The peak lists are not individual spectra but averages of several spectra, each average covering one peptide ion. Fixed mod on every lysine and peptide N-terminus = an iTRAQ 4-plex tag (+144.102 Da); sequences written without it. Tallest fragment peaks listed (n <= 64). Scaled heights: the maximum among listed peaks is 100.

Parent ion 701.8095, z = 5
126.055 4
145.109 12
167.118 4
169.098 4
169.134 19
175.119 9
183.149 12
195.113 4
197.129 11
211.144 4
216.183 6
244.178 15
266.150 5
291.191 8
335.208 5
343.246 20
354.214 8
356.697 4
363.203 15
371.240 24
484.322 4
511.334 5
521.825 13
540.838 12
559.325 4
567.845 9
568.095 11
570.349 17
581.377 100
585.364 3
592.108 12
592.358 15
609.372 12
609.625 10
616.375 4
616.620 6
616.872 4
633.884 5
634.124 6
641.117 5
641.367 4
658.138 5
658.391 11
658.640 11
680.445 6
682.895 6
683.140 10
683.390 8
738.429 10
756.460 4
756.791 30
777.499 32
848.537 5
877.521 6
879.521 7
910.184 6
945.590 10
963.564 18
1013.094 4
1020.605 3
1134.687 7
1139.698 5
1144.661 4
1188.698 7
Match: VVPAPEAKPAPSLNRPKT[+79.9663]PPPAPVPIPVR 0.70; or VVPAPEAKPAPS[+79.9663]LNRPKTPPPAPVPIPVR 0.30
The peaks do not settle the modification site.
Species: Mus musculus
Peak annotations, assuming the first:
581.377	y5
777.499	y7
371.240	y3
343.246	b2
169.134	internal-VP-CO
570.349	y11^2+
363.203	internal-PPPA
244.178	b1
521.825	y10^2+
540.838	b8^2+
145.109	cleaved tag
183.149	internal-PI-CO
197.129	internal-VP
738.429	internal-PAPEAK
945.590	y9
175.119	y1
354.214	y3-NH3
291.191	y5^2+
1134.687	b18-H3PO4^2+
216.183	a1
680.445	y6
910.184	b22^3+
266.150	internal-PAP
511.334	b4
1139.698	y11
848.537	y8
195.113	internal-PP
167.118	internal-PP-CO
211.144	internal-PI
559.325	internal-PPPAPV
169.098	internal-PA
484.322	y4

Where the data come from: The sample material stems from Mus musculus. MS2 fragmentation method: HCD.